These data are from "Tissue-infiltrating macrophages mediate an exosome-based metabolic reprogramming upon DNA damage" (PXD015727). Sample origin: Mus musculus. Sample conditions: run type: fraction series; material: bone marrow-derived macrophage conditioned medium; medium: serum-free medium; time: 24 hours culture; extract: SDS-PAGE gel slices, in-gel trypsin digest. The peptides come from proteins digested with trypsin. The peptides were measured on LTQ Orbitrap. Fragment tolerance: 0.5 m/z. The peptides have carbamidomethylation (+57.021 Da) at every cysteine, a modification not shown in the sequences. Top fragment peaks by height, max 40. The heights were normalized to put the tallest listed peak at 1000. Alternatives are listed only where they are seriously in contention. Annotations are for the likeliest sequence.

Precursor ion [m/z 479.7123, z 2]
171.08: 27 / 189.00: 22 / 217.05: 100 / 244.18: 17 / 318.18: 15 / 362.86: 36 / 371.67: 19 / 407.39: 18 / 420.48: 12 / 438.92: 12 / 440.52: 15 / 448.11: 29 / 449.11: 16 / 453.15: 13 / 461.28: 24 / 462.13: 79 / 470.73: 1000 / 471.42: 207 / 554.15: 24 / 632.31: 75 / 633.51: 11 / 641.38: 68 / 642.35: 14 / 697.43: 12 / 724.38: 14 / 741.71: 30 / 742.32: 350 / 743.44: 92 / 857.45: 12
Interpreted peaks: 244.18 is y2 +PK, 554.15 is y4 +M[Oxidation]Y, 641.38 is y5 +S, 742.32 is y6 +T, 217.05 is b2 +TD, 318.18 is b3 +T, 724.38 is y6-H2O, 362.86 is y6-H2O 2+, 189.00 is a2, 470.73 is prec-H2O 2+, 471.42 is prec-NH3 2+, 642.35 is y5 iso1, 743.44 is y6 iso1
First choice: TDTSM[Oxidation]YPK (almost certain)
Calculated monoisotopic mass: 957.4113 Da | Error: -1.4 ppm | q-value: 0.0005 | Protein: Beta-glucuronidase (Gusb, P12265) | Order not shown by the fragments: T1-D2, M5-Y6, P7-K8